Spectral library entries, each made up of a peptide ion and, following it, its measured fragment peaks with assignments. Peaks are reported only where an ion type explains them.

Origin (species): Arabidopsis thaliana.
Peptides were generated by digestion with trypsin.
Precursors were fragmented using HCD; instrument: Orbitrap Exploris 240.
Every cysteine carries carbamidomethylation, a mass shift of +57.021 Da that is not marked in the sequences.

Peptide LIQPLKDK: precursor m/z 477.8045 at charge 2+
129.10 51 y_1-H2O
130.09 10 y_1-NH3
147.11 18 y_1
199.18 100 a_2
211.15 3 int. PL
227.18 27 b_2
242.15 13 int. IQ
242.19 7 int. LK
262.14 12 y_2
339.24 6 int. PLK
355.23 9 b_3
355.71 24 y_6-H2O^2
356.21 37 y_6-NH3^2
390.24 15 y_3
421.26 5 y_7^2
454.26 6 int. PLKD
503.33 5 y_4
600.37 79 y_5
710.42 20 y_6-H2O
711.41 50 y_6-NH3
728.43 16 y_6
841.52 7 y_7
Match confidence: confident

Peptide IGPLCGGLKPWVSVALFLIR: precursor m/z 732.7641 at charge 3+
120.08 100 imm F
143.12 10 a_2
159.09 22 imm W
171.11 11 b_2
175.12 23 y_1
240.17 9 a_3
268.17 19 b_3
275.08 10 int. CGG
383.21 10 int. PWV
388.17 11 int. LCGG
548.36 14 y_4
661.44 18 y_5
714.94 9 y_12^2
831.55 11 y_7
908.52 27 y_16^2
918.59 49 y_8
965.07 20 y_17^2
1017.65 19 y_9
1042.10 11 y_19^2
1203.72 9 y_10
1300.78 39 y_11
Match confidence: confident

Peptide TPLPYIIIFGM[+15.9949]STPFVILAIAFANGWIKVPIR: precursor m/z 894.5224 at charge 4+
120.08 100 imm F
136.08 25 imm Y
159.09 69 imm W
171.11 12 a_2
175.12 22 y_1
199.11 14 b_2
312.19 17 b_3
344.20 37 int. PFV
374.21 18 int. LPY
385.26 44 y_3
456.29 12 y_7^2
457.28 21 int. PFVI
612.42 13 y_5
685.40 15 b_6
686.40 24 y_12^2
742.95 11 y_13^2
743.44 15 y_13^2 isotope
778.46 17 y_14^2
798.49 33 b_7
835.01 22 y_15^2
891.54 28 y_16^2
911.57 34 b_8
1058.61 12 b_9
1063.14 50 y_19^2
1082.65 15 y_9
1115.64 13 b_10
1153.71 13 y_10
1300.75 23 y_11
1371.80 28 y_12
1484.88 13 y_13
1555.91 14 y_14
Match confidence: confident